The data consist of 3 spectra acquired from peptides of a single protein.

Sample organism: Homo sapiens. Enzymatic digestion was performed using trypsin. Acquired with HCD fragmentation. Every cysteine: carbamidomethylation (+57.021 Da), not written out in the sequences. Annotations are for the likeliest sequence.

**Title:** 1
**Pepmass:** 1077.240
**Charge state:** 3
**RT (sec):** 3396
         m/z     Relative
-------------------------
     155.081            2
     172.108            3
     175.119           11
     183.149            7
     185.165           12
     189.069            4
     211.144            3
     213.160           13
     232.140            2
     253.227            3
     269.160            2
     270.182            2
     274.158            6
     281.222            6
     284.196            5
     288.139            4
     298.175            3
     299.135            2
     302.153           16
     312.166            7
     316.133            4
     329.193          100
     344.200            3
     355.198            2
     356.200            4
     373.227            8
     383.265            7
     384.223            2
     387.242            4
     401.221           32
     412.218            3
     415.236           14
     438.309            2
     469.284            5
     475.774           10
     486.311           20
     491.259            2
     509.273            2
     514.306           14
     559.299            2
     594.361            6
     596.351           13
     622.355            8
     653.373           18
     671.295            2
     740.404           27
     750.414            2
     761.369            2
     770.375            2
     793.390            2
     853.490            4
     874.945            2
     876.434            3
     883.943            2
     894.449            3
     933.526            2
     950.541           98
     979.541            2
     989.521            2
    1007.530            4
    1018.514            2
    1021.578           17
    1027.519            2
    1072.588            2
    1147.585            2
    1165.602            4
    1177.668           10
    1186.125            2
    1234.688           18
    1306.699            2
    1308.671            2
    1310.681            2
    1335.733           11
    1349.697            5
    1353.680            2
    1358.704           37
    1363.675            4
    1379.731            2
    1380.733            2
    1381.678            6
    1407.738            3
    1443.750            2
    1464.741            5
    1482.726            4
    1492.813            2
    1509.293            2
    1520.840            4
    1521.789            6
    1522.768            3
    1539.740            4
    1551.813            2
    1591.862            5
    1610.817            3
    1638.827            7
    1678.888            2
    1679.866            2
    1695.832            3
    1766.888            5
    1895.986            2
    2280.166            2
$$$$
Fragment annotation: 175.119 is y1 +R, 232.140 is y2 +G, 329.193 is y3 +P, 596.351 is y6 +PGI, 653.373 is y7 +G, 740.404 is y8 +S, 853.490 is y9 +I, 950.541 is y10 +P, 475.774 is y10 2+, 1021.578 is y11 +A, 1177.668 is y13 +VG, 1234.688 is y14 +G, 1335.733 is y15 +T, 1551.813 is y17 +SE, 1186.125 is y25 2+, 1358.704 is y28 2+ +PTF, 1443.750 is y30 2+ +GI, 213.160 is b2 +LV, 344.200 is b3 +M, 401.221 is b4 +G, 514.306 is b5 +I, 1072.588 is b10, 1306.699 is b12 +SF, 1407.738 is b13 +T, 1520.840 is b14 +L, 1591.862 is b15 +A, 1678.888 is b16 +S, 2280.166 is b23, 312.166 is y3-NH3, 1349.697 is y28-H2O 2+, 1018.514 is b20-NH3 2+, 1308.671 is b27-H2O 2+, 185.165 is a2, 373.227 is a4, 486.311 is a5, 155.081 is internal-GP, 183.149 is internal-IP-CO, 189.069 is internal-MG, 211.144 is internal-IP, 288.139 is internal-VMG, 298.175 is internal-PIS, 299.135 is internal-SGPG, 302.153 is internal-MGI, 355.198 is internal-PISG, 509.273 is internal-PISGPG, 559.299 is internal-PTFGR
Assignment: LVMGIPTFGRSFTLASSETGVGAPISGPGIPGR, 99%

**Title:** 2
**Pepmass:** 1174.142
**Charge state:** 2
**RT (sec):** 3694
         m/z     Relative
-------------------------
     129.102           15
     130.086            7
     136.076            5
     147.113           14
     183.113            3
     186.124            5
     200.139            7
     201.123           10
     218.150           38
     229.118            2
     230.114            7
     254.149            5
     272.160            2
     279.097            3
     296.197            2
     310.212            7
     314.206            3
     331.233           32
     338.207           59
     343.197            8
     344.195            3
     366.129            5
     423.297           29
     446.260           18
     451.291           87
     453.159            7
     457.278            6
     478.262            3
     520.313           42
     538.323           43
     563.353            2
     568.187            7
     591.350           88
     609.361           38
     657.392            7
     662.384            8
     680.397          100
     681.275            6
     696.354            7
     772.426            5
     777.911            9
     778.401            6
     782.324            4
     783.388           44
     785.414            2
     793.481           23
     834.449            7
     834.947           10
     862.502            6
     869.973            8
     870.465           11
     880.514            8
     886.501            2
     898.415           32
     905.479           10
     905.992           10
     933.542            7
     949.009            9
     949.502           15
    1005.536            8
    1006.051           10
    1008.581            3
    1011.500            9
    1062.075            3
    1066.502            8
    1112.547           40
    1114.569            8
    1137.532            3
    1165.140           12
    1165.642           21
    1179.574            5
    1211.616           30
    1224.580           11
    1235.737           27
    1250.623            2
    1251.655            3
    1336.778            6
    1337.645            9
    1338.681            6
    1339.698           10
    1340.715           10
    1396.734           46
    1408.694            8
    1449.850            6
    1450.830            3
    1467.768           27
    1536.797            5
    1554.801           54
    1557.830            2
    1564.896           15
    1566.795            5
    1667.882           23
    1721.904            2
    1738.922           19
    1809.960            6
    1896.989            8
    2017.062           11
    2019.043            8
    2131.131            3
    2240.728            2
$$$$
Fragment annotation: 147.113 is y1 +K, 218.150 is y2 +A, 331.233 is y3 +I, 446.260 is y4 +D, 696.354 is y6 +SY, 783.388 is y7 +S, 898.415 is y8 +D, 1011.500 is y9 +I, 1112.547 is y10 +T, 1211.616 is y11 +V, 1339.698 is y12 +K, 1396.734 is y13 +G, 1467.768 is y14 +A, 1554.801 is y15 +S, 777.911 is y15 2+, 1667.882 is y16 +L, 834.449 is y16 2+, 1738.922 is y17 +A, 1809.960 is y18 +A, 905.479 is y18 2+, 1896.989 is y19 +S, 1005.536 is y20 2+ +L, 1062.075 is y21 2+ +L, 338.207 is b3 +[-17.0265]-QLL, 451.291 is b4 +L, 538.323 is b5 +S, 609.361 is b6 +A, 680.397 is b7 +A, 793.481 is b8 +L, 880.514 is b9 +S, 1008.581 is b11 +AG, 1235.737 is b13 +KV, 1336.778 is b14 +T, 1564.896 is b16 +ID, 2017.062 is b20, 129.102 is y1-H2O, 130.086 is y1-NH3, 200.139 is y2-H2O, 201.123 is y2-NH3, 314.206 is y3-NH3, 1536.797 is y15-H2O, 520.313 is b5-H2O, 591.350 is b6-H2O, 662.384 is b7-H2O, 862.502 is b9-H2O, 933.542 is b10-H2O, 310.212 is a3, 423.297 is a4, 1165.140 is p-H2O 2+, 186.124 is internal-GK, 229.118 is internal-ID, 230.114 is internal-SAA, 254.149 is internal-LSA-H2O, 272.160 is internal-LSA, 279.097 is internal-YD, 343.197 is internal-LSAA, 344.195 is internal-SAGK, 366.129 is internal-SYD, 453.159 is internal-DSSY, 136.076 is imm(Y), 834.947 is y16 2+ iso1, 1165.642 is p-H2O 2+ iso1
Assignment: [-17.0265]-QLLLSAALSAGKVTIDSSYDIAK, 99%

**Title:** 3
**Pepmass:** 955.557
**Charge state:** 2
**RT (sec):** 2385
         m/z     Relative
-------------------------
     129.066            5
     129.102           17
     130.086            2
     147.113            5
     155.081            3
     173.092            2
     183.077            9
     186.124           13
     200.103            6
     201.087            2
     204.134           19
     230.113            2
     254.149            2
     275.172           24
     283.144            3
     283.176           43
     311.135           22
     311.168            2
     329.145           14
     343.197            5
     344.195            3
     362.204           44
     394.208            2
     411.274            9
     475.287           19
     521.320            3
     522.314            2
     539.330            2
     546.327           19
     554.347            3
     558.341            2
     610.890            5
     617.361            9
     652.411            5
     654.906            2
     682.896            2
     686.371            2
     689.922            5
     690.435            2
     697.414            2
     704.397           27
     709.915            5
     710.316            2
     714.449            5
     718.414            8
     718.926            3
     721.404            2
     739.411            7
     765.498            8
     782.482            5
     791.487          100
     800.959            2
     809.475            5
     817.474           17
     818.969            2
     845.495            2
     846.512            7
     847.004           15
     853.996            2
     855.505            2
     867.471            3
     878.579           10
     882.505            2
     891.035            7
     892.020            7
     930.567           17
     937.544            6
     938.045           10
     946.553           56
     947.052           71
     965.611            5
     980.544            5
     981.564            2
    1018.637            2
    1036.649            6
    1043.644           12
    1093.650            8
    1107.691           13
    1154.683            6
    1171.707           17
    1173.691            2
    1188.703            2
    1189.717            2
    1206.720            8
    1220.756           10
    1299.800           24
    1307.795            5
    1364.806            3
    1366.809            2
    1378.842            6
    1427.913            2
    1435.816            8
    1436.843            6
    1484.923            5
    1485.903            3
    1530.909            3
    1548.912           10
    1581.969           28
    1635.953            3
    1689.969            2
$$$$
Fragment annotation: 147.113 is y1 +K, 204.134 is y2 +G, 275.172 is y3 +A, 362.204 is y4 +S, 475.287 is y5 +L, 546.327 is y6 +A, 617.361 is y7 +A, 704.397 is y8 +S, 817.474 is y9 +L, 930.567 is y10 +L, 1043.644 is y11 +L, 1171.707 is y12 +Q, 1299.800 is y13 +K, 1427.913 is y14 +K, 714.449 is y14 2+, 1484.923 is y15 +G, 1581.969 is y16 +P, 791.487 is y16 2+, 855.505 is y17 2+ +Q, 891.035 is y18 2+ +A, 201.087 is b2 +EA, 329.145 is b3 +Q, 739.411 is b7, 867.471 is b8 +Q, 980.544 is b9 +L, 1093.650 is b10 +L, 1206.720 is b11 +L, 1364.806 is b13 +SA, 682.896 is b13 2+, 1435.816 is b14 +A, 718.414 is b14 2+, 1548.912 is b15 +L, 1635.953 is b16 +S, 853.996 is b17 2+ +A, 882.505 is b18 2+ +G, 129.102 is y1-H2O, 130.086 is y1-NH3, 186.124 is y2-H2O, 344.195 is y4-H2O, 1154.683 is y12-NH3, 782.482 is y16-H2O 2+, 846.512 is y17-H2O 2+, 847.004 is y17-NH3 2+, 183.077 is b2-H2O, 311.135 is b3-H2O, 721.404 is b7-H2O, 1188.703 is b11-H2O, 709.915 is b14-NH3 2+, 1530.909 is b15-H2O, 809.475 is b16-H2O 2+, 1689.969 is b17-NH3, 173.092 is a2, 946.553 is p-H2O 2+, 947.052 is p-NH3 2+, 129.066 is internal-AG, 155.081 is internal-PG, 200.103 is internal-AQ, 230.113 is internal-SAA, 283.176 is internal-PGK, 343.197 is internal-LSAA, 411.274 is internal-PGKK, 539.330 is internal-PGKKQ, 652.411 is internal-PGKKQL
Assignment: EAQPGKKQLLLSAALSAGK, 99%

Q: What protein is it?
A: Chitinase-3-like protein 1 (CHI3L1, P36222).

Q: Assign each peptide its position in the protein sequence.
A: EAQPGKKQLLLSAALSAGK (164-182), QLLLSAALSAGKVTIDSSYDIAK (171-193), LVMGIPTFGRSFTLASSETGVGAPISGPGIPGR (254-286).

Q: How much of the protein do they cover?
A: The covered part amounts to 63 of 383 residues (16%).